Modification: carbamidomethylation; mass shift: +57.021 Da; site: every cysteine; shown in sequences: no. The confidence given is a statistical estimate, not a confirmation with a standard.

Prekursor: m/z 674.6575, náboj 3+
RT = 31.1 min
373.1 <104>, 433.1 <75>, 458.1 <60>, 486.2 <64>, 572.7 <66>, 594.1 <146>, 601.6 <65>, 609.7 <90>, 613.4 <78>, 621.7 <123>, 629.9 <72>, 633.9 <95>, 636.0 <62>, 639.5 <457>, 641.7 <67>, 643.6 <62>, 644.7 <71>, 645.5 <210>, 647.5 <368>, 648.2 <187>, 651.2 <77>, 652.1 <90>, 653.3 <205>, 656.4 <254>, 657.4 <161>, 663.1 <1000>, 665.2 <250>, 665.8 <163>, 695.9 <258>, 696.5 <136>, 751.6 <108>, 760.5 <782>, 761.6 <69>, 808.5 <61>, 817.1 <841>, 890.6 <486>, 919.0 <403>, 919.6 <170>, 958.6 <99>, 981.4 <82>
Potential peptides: {"ANGM[+15.9949]IETAQSEINSQKER": 0.99}
PTMs: oxidation on M4; Molecular formula: C80H136N26O33S; Precursor mass error: +1.1 ppm; Explained intensity: 48%; Cleavages seen: 9 of 17; Protein's organism: Staphylococcus aureus; Observed mass: 2020.951 Da
Identified fragments:
| m/z | ion |
|---|---|
| 373.1 | b4-NH3 |
| 486.2 | b5-NH3 |
| 594.1 | y15^3 |
| 609.7 | y10^2 |
| 645.5 | y11^2 |
| 647.5 | y5 |
| 651.2 | y17^3 |
| 695.9 | y12^2 |
| 751.6 | y13-H2O^2 |
| 760.5 | y13^2 |
| 817.1 | y14^2 |
| 890.6 | y15^2 |
| 919.0 | y16^2 |

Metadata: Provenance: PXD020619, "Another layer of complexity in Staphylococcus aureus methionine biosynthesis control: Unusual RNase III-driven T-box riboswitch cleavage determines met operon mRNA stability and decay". In terms of species, the sample is from Staphylococcus aureus subsp. aureus str. Newman. The enzyme used for digestion was trypsin. Frag. method: CID. MS2 resolution: low (0.5 m/z tolerance).